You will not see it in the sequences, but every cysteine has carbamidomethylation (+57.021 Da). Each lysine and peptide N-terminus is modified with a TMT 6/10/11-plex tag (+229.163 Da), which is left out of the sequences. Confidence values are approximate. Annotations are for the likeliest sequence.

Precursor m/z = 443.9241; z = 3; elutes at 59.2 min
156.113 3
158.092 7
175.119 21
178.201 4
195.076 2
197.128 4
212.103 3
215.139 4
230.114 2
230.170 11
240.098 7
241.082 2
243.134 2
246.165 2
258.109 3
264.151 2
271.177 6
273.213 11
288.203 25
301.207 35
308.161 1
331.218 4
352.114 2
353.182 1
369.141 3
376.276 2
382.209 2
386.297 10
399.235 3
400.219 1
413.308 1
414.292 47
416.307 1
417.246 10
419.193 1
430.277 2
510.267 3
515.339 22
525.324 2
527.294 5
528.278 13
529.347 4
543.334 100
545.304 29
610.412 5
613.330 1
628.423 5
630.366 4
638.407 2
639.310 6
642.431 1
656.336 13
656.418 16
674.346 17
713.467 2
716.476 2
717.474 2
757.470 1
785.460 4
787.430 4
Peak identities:
mz,ion
175.119,y1 +R
288.203,y2 +L
417.246,y3 +E
545.304,y4 +Q
674.346,y5 +E
787.430,y6 +L
301.207,b1 +A
414.292,b2 +L
543.334,b3 +E
656.418,b4 +L
785.460,b5 +E
158.092,y1-NH3
271.177,y2-NH3
399.235,y3-H2O
400.219,y3-NH3
527.294,y4-H2O
528.278,y4-NH3
264.151,y4-H2O 2+
656.336,y5-H2O
525.324,b3-H2O
638.407,b4-H2O
273.213,a1
386.297,a2
515.339,a3
628.423,a4
757.470,a5
215.139,LE-CO internal
230.114,EQ-CO internal
240.098,EQ-H2O internal
243.134,LE internal
258.109,EQ internal
230.170,tag ion
Putative IDs: {"ALELEQELR": "99%"}
Chemical formula: C55[13C]4H101N14[15N]O19 | Calculated mass: 1328.7503 Da | Precursor mass error: +0.2 ppm | Intensity explained: 86% | Backbone bonds with an ion: 8 of 8 | Source protein: Alanine aminotransferase 1 (Gpt, Q8QZR5) | Species: Mus musculus | Neutral mass: 1328.750 Da

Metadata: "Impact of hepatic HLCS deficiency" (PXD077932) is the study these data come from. Species: Mus musculus. Proteolytic enzyme: trypsin. The fragmentation method was HCD, and the measurements were made on Orbitrap Fusion Lumos.